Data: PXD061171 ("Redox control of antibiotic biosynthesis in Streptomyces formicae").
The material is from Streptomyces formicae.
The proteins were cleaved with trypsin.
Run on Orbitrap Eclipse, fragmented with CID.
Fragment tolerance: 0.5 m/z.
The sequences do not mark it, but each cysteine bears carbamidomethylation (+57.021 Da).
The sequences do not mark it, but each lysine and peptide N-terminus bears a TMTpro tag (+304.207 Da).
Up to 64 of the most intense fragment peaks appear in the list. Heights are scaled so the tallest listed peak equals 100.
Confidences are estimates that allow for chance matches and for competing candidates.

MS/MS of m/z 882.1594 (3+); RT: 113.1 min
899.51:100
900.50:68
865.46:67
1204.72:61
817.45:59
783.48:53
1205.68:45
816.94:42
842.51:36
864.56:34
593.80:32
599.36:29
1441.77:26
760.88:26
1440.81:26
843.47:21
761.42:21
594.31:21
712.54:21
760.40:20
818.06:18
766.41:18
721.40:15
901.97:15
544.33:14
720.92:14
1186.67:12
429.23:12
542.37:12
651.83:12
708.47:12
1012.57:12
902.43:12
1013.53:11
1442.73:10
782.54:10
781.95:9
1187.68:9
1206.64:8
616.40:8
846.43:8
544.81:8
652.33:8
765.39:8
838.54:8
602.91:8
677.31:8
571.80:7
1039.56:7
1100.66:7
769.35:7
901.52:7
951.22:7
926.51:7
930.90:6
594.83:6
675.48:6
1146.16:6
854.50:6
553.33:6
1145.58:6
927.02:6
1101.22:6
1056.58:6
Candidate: LGEELTGTVPAFLLGPWIEAAR - uncertain, 60%
Observed mass: 2643.456 Da
Ions assigned: y4-NH3+ 429.23, y5-NH3+ 542.37, y13++ 721.40, b12++ 760.88, y14-H2O++ 761.42, b13++ 817.45, y7+ 842.51, y7+ isotope 843.47, b5+ 846.43, b14-H2O++ 864.56, y8+ 899.51, y8+ isotope 900.50, b15++ 901.97, y9+ 1012.57, b9-H2O+ 1186.67, b9-H2O+ isotope 1187.68, b9+ 1204.72, b9+ isotope 1205.68, y13+ 1440.81, y13+ isotope 1441.77